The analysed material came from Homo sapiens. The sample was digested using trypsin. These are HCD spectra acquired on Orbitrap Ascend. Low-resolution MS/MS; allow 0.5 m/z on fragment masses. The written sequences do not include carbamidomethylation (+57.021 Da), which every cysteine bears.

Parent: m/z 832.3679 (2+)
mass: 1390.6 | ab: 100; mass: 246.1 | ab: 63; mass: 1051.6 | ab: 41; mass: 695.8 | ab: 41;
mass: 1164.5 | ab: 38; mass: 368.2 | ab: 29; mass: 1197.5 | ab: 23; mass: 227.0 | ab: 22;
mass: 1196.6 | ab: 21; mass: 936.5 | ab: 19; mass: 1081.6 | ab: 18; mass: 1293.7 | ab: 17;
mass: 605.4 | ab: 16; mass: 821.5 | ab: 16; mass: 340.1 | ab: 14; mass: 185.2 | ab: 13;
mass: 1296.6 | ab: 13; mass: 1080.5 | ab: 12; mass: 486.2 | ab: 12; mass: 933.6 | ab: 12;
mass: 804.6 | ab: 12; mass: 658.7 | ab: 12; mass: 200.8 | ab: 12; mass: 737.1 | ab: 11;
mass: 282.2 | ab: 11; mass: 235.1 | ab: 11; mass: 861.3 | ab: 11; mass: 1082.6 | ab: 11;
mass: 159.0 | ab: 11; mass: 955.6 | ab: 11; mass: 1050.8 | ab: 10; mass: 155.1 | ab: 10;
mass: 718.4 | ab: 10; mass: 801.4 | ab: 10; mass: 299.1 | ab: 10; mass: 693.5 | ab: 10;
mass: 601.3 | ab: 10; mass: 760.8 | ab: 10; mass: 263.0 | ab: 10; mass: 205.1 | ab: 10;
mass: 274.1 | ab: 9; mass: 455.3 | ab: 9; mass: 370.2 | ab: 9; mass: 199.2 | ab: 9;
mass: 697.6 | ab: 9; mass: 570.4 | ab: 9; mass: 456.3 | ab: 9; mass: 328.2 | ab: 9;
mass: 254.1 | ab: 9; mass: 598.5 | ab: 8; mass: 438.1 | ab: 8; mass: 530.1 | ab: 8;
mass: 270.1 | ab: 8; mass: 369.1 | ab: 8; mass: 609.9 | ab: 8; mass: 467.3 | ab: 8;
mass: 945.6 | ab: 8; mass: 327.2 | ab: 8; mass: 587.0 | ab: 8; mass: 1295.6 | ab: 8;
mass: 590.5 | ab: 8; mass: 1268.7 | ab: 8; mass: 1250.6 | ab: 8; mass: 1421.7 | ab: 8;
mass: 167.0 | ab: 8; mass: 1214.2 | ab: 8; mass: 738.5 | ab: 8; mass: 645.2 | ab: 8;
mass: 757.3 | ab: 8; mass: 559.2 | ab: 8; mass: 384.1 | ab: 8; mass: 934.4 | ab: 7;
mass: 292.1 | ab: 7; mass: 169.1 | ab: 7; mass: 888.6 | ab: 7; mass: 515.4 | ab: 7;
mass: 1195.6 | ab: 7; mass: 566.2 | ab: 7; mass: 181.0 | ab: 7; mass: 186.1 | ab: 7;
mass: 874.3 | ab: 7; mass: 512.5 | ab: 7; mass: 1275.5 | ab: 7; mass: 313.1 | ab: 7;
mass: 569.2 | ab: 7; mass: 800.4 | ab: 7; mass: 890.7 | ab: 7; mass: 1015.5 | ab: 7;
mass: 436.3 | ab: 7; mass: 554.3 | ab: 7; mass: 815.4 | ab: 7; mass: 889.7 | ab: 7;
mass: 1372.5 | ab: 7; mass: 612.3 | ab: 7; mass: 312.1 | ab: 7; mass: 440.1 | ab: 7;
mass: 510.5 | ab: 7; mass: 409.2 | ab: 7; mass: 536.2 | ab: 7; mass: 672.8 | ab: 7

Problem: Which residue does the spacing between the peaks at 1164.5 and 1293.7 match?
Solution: A gap of 129.2 fits glutamate (E), residue mass 129.0.

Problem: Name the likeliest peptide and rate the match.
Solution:
1. CIPEIDDSEFCIR(+10.01) - confident

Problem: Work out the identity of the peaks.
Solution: y11+ (1390.6) | a2+ (246.1) | y8+ (1051.6) | y11++ (695.8) | y9+ (1164.5) | y7+ (936.5) | y10+ (1293.7) | y4+ (605.4) | y6+ (821.5) | y1+ (185.2) | b2+ (274.1) | y10-H2O+ (1275.5) | a7+ (815.4)

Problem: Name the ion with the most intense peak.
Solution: Assignment for m/z 1390.6: y11+, i.e. the last 11 residues (PEIDDSEFCIR), charge 1+.

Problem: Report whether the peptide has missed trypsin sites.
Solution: Missed cleavages: none.